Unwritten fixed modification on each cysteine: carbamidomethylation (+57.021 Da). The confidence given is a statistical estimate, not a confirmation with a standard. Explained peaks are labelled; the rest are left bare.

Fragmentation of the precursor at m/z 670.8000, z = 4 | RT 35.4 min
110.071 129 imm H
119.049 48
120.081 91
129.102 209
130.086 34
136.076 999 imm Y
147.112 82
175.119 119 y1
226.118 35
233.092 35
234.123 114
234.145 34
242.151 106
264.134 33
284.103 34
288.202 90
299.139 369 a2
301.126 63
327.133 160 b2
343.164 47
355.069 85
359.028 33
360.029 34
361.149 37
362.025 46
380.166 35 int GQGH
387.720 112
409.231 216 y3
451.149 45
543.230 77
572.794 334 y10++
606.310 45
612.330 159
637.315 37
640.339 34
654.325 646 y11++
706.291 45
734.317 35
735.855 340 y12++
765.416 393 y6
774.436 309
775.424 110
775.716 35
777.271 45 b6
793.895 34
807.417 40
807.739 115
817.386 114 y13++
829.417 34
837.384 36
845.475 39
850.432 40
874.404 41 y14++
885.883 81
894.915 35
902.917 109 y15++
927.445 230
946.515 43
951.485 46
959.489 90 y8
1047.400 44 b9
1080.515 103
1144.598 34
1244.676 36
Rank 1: YYYDGDVGNYYYGQGHPMKPHR
Estimated probability: 0.99
Modifications: none; Elemental formula: C123H162N32O35S; Calculated monoisotopic mass: 2679.1601 Da; Error: +4.0 ppm; Share of listed intensity explained: 56%; Backbone bonds with an ion: 12 of 21; Source protein: Histone deacetylase 1 (HDAC1, Q13547); Taxon: Homo sapiens

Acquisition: The biological source of the sample is Homo sapiens. Fragmented using HCD.